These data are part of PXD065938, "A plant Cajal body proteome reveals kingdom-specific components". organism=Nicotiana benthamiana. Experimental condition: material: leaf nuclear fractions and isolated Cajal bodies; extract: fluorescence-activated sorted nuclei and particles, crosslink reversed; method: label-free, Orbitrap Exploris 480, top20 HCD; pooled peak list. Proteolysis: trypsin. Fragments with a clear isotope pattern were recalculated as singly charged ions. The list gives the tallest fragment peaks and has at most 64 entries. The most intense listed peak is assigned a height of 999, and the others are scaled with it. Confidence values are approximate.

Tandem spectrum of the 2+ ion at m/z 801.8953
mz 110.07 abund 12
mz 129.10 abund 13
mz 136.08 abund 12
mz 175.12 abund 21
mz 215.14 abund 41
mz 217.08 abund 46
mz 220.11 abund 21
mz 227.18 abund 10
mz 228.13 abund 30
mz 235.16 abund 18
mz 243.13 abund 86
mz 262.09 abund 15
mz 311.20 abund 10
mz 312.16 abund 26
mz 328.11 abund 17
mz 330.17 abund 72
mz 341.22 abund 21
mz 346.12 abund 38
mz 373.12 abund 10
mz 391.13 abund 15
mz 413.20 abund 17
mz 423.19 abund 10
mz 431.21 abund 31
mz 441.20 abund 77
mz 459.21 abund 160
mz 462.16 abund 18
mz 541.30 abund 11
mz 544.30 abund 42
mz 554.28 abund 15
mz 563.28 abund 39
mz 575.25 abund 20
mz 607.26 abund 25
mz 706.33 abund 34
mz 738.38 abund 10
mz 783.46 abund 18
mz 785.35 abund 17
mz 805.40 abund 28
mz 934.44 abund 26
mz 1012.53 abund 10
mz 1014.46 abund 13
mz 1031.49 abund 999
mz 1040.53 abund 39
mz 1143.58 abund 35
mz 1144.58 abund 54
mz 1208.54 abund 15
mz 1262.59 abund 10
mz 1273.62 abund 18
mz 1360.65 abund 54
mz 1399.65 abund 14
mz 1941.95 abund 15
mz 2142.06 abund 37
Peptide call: IESEIPEVVNC[+57.0215]SAR
Reliability: 99%
Not ruled out: n/a
Mods: carbamidomethylation on C11; Calculated monoisotopic mass: 1601.7719 Da; Matched intensity: 77%; Backbone bonds with an ion: 9 of 13; Measured neutral mass: 1601.776 Da; Order not shown by the fragments: I1-E2, N10-A13
What each peak is: y1 at 175.12, a2 at 215.14, ES internal at 217.08, b2 at 243.13, b3-H2O at 312.16, ESE-H2O internal at 328.11, b3 at 330.17, ESE internal at 346.12, a4 at 431.21, b4-H2O at 441.20, b4 at 459.21, b5-H2O at 554.28, y5 at 607.26, y6 at 706.33, y7 at 805.40, y8 at 934.44, y9-NH3 at 1014.46, y9 at 1031.49, y10 at 1144.58, y11 at 1273.62, y12 at 1360.65